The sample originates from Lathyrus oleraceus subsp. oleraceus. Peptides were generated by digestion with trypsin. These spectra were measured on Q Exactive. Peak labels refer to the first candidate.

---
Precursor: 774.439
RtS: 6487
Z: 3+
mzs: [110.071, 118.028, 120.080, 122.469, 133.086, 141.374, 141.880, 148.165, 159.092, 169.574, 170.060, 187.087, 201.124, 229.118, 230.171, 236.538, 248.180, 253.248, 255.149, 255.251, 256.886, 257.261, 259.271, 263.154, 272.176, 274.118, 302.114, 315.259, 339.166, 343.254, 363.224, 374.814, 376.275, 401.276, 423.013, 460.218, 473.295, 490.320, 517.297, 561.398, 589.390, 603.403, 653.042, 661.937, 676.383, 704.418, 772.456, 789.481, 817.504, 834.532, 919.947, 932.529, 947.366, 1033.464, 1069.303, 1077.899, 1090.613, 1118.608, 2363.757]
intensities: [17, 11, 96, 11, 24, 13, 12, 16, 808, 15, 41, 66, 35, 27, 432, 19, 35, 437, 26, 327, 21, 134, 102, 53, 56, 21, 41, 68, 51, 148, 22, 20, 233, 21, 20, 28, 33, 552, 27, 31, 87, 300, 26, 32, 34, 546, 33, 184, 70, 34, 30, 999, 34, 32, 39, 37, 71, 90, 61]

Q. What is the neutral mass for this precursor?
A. It is 2320.295 Da, since (m/z − 1.00728) × 3 gives that value.

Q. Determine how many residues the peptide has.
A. Length: 15 residues.

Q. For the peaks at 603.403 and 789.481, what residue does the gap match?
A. The gap amounts to 186.078; the matching residue is tryptophan (W) at residue mass 186.079.

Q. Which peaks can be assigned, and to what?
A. F immonium at 120.08, W immonium at 159.09, internal IS at 201.12, internal DI at 229.12, cleaved tag at 230.17, internal DW-CO at 274.12, internal DW at 302.11, a1 at 315.26, b1 at 343.25, y1 at 376.28, y2-NH3 at 473.30, b2 at 490.32, a3 at 561.40, b3 at 589.39, y3 at 603.40, b4 at 704.42, y4-NH3 at 772.46, y4 at 789.48, b5 at 817.50, b6 at 932.53, y7 at 1090.61, b7 at 1118.61

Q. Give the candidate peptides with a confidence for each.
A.
1. [TMT6plex]-IFVDIDWISDVWLNK[TMT6plex] (near certain, 99%)

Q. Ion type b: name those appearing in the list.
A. b1, b2, b3, b4, b5, b6 and b7.

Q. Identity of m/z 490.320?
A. m/z 490.320 is due to b2, that is, the first 2 residues (IF), charge 1+.

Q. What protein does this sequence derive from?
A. DUF7733 domain-containing protein (KIW84_051905, A0A9D4WNB4, Pisum sativum), residues 250 to 264.

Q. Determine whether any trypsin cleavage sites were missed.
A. Zero missed sites.